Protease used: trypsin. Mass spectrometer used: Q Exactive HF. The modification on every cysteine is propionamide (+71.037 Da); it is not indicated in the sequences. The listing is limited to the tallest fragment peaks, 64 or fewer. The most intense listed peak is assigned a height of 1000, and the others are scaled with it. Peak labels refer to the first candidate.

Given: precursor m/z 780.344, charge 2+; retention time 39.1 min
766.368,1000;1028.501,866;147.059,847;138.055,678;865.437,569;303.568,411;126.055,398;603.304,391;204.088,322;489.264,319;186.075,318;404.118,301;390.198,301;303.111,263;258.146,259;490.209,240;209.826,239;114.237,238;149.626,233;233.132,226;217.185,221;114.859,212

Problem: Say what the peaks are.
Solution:
390.20  y3
489.26  y4
603.30  y5
766.37  y6
865.44  y7
1028.50  y8
404.12  b3
258.15  y2-NH3
303.11  int. CQ

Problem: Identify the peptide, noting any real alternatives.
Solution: DNCQYVYNVDQK, probability 99%

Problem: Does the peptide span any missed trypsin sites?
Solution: None were missed.